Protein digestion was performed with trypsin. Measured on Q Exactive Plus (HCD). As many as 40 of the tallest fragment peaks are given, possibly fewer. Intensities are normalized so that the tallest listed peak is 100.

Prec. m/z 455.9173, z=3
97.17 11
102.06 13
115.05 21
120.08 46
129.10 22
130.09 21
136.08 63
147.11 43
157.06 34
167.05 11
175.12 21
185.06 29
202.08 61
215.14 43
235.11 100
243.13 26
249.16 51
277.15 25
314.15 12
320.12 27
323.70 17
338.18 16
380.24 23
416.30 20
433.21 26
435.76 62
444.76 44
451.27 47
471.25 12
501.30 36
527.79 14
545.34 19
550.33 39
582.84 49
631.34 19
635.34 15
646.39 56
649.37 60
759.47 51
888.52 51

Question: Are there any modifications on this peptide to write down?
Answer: No.

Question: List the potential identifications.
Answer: SNYLELTELRK
ID confidence: confident, 99%

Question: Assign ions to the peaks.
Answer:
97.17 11 none
102.06 13 Imm-E
115.05 21 none
120.08 46 none
129.10 22 y1-H2O+
130.09 21 y1-NH3+
136.08 63 Imm-Y
147.11 43 y1+
157.06 34 none
167.05 11 none
175.12 21 none
185.06 29 b2-NH3+
202.08 61 b2+
215.14 43 internal LT
235.11 100 none
243.13 26 internal LE
249.16 51 internal YL-CO
277.15 25 internal YL
314.15 12 none
320.12 27 none
323.70 17 y5++
338.18 16 none
380.24 23 y6++
416.30 20 y3+
433.21 26 none
435.76 62 y7-H2O++
444.76 44 y7++
451.27 47 none
471.25 12 none
501.30 36 y8++
527.79 14 none
545.34 19 y4+
550.33 39 none
582.84 49 y9++
631.34 19 y10-NH3++
635.34 15 none
646.39 56 y5+
649.37 60 none
759.47 51 y6+
888.52 51 y7+

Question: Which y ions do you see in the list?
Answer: y1, y3, y4, y5, y6, y7, y8 and y9.